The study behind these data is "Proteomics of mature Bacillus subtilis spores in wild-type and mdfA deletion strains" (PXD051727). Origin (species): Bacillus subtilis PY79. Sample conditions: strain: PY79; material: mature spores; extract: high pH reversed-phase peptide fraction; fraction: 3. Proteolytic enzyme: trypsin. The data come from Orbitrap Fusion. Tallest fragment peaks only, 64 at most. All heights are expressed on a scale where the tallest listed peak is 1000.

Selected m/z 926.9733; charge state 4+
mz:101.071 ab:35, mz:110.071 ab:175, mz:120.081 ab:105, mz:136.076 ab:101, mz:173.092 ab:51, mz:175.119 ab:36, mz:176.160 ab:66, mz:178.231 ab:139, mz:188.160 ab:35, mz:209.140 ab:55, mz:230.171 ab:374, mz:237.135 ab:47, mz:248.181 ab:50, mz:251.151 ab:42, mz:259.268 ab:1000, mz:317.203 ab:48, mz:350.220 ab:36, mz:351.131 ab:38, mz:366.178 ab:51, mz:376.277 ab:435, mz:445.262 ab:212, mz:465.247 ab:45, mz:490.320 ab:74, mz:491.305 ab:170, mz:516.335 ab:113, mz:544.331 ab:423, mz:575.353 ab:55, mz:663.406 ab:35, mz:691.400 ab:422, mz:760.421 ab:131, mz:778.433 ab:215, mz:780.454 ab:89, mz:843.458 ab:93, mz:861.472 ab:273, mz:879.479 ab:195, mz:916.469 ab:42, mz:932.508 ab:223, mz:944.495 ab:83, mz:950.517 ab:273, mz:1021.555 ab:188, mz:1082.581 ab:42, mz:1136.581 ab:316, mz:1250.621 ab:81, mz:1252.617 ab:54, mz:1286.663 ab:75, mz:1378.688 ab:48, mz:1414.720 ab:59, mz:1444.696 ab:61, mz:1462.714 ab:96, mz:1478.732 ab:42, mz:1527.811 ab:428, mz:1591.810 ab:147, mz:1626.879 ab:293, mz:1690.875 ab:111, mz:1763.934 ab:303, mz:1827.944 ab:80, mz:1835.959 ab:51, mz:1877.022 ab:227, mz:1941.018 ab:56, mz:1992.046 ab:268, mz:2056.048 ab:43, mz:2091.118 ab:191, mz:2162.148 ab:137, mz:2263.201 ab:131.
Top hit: (+229.16)-SQVFSTAADNQTAVDIHVLQGERPM(+15.99)SADN(+0.98)K(+229.16)
ID confidence: probable
Modifications: a TMT 6/10/11-plex tag on the N-terminus, oxidation on M25, deamidation on N29 and a TMT 6/10/11-plex tag on K30
Elemental formula: C151[13C]8H256N42[15N]2O55S
Calculated mass: 3703.8517 Da
Precursor mass error: +3.3 ppm
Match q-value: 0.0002
Protein match: Chaperone protein DnaK (dnaK, P17820)
Measured neutral mass: 3703.864 Da
Fragment assignments: 376.277 is y1; 491.305 is y2; 1591.810 is y12; 1690.875 is y13; 1827.944 is y14; 1941.018 is y15; 2056.048 is y16; 317.203 is b1; 445.262 is b2; 544.331 is b3; 691.400 is b4; 778.433 is b5; 879.479 is b6; 950.517 is b7; 1021.555 is b8; 1136.581 is b9; 1250.621 is b10; 1378.688 is b11; 944.495 is y7-CH4SO; 1286.663 is y10-CH4SO; 1414.720 is y11-CH4SO; 1527.811 is y12-CH4SO; 1626.879 is y13-CH4SO; 1763.934 is y14-CH4SO; 1877.022 is y15-CH4SO; 1992.046 is y16-CH4SO; 2091.118 is y17-CH4SO; 2162.148 is y18-CH4SO; 2263.201 is y19-CH4SO; 760.421 is b5-H2O; 861.472 is b6-H2O; 932.508 is b7-H2O; 1462.714 is b12-NH3; 516.335 is a3; 663.406 is a4; 173.092 is internal TA; 209.140 is internal HV-CO; 237.135 is internal HV; 251.151 is internal IH; 350.220 is internal IHV; 366.178 is internal DIH; 465.247 is internal VDIH; 101.071 is imm Q; 110.071 is imm H; 120.081 is imm F; 230.171 is intact tag